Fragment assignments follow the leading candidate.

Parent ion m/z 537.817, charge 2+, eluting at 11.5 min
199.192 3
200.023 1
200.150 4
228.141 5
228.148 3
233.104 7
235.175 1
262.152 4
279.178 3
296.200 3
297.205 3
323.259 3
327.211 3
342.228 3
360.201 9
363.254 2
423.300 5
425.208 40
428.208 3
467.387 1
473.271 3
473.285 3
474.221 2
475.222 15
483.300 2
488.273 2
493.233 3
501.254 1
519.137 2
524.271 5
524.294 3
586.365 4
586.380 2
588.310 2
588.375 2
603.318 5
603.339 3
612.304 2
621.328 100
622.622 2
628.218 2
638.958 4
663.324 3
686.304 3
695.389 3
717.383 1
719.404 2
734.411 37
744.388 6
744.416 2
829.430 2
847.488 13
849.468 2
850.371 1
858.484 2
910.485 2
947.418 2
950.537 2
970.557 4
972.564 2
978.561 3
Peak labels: 425.21 (y3), 524.27 (y4), 621.33 (y5), 734.41 (y6), 847.49 (y7), 603.32 (y5-H2O), 717.38 (y6-NH3), 423.30 (int(IIPV)), 475.22 (int(PVYD))
Peptide: NIIIPVYDK, probability 99%
Modified residues: none; Formula: C51H83N11O14; Monoisotopic mass: 1073.6121 Da; Cleavages seen: 5 of 8; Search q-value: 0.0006

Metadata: Peptides were generated by digestion with trypsin.